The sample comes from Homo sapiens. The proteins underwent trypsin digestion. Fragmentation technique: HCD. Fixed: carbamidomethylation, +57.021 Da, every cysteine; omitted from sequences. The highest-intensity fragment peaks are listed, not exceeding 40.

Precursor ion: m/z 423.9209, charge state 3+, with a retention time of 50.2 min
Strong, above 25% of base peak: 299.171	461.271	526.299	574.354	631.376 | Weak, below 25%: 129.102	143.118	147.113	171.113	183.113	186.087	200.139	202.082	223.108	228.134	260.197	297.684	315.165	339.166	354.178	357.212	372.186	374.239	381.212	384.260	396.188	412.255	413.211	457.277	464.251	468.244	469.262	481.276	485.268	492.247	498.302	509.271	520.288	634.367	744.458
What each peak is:
147.113,y1 +K
260.197,y2 +I
374.239,y3 +N
461.271,y4 +S
574.354,y5 +I
631.376,y6 +G
744.458,y7 +I
171.113,b2 +LG
299.171,b3 +Q
412.255,b4 +L
526.299,b5 +N
129.102,y1-H2O
357.212,y3-NH3
509.271,b5-NH3
143.118,a2
384.260,a4
498.302,a5
186.087,internal GQ
200.139,internal LN-CO
202.082,internal SN
228.134,internal LN
315.165,internal ISN
372.186,internal GISN
413.211,internal GQLN
Match: LGQLNIGISNIK (confidence 99%)
Elemental formula: C56H100N16O17 | Share of listed intensity explained: 79% | Bond coverage: 10 of 11 | Protein match: Glycerol kinase 3 (GK3, Q14409) | Order not fixed by the main ion series: L1-G2